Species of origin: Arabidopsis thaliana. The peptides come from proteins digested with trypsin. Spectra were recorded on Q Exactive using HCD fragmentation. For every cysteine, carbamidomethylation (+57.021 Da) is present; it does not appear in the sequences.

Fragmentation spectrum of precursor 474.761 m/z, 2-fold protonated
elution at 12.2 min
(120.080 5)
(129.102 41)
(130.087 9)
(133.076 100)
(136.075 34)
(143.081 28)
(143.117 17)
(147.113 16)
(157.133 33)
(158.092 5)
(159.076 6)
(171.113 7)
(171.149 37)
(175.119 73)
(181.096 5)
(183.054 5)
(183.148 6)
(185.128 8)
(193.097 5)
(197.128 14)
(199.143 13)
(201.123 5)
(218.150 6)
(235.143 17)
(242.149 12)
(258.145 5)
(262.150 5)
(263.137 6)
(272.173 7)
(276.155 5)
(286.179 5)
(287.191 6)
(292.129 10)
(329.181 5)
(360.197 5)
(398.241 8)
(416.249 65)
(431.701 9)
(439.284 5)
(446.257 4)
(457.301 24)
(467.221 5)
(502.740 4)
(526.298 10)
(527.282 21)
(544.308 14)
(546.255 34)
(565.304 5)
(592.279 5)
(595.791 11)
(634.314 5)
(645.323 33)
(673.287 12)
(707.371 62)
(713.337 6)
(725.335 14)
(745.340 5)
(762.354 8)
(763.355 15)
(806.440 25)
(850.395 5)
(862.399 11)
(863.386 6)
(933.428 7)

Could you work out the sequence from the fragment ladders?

The 2+ precursor ion, m/z 474.761, has neutral mass 947.507 Da.

Series: y; read from: C-terminus; start: water plus a proton (19.018):
y1 147.113: +128.095 = K
y2 218.150: +71.037 = A
y4 416.249: +198.099 = perhaps P + T (order unknown)
y5 544.308: +128.059 = Q
y6 707.371: +163.063 = Y
y7 806.440: +99.069 = V
Taking the last y ion from MH+ leaves 142.07 = a gap consistent with A + A

From the N-terminus, the b series, with one proton (1.007) as its origin:
b2 143.081: +142.074 = a gap consistent with A + A
b3 242.149: +99.068 = V

So far the sequence reads [142.074 Da]VYQ[198.099 Da]AK, with masses in place of the unread parts.

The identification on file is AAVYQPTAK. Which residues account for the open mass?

Gap 142.074 -> AA (142.074)
Gap 198.099 -> PT (198.100)
Whole peptide: calculated 947.508 Da, measured 947.507.

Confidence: 0.99
Marked peaks:
y1 +K	147.113
y2 +A	218.150
y4 +PT	416.249
y5 +Q	544.308
y6 +Y	707.371
y7 +V	806.440
b2 +AA	143.081
b3 +V	242.149
y1-H2O	129.102
y1-NH3	130.087
y2-NH3	201.123
y4-H2O	398.241
y5-H2O	526.298
y5-NH3	527.282
imm Y	136.075